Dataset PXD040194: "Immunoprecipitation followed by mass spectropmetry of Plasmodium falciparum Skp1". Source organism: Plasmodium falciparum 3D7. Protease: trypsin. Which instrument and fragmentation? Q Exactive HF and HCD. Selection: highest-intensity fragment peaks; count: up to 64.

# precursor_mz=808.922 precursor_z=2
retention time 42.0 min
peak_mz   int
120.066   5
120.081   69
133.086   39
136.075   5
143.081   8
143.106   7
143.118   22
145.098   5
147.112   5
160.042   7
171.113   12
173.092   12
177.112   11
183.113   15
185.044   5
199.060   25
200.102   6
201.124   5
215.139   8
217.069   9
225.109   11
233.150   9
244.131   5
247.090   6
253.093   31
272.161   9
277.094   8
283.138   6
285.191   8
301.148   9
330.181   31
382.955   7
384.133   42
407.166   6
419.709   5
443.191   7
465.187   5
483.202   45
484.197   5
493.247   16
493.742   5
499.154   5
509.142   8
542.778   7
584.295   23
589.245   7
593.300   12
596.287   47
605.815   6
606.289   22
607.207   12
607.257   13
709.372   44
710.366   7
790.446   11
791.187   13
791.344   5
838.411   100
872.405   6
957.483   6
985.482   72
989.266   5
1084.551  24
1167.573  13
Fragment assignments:
838.411: b7
985.482: b8
120.081: Imm-F
596.287: b5
483.202: b4
709.372: b6
384.133: b3
253.093: b2
1084.551: b9
584.295: b10-H2O++
143.118: int. GI-CO
493.247: b8++
183.113: int. VT-H2O
171.113: int. GI
593.300: b10++
173.092: int. TA
272.161: y3-H2O
301.148: int. TAAG
233.150: y2
143.081: int. AA
215.139: y2-H2O
542.778: b9++
200.102: int. AAG
957.483: a8
465.187: b4-H2O
120.066: y1
145.098: int. TA-CO
244.131: int. TAA
201.124: int. VT
419.709: b7++
Peptide candidates: {"DHMVLLEFVTAAGIT": "secure, 99%"}
Modified residues: none | Share of listed intensity explained: 66% | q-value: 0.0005 | Source protein: Green fluorescent protein (GFP, P42212) | Specificity: one end was not made by the enzyme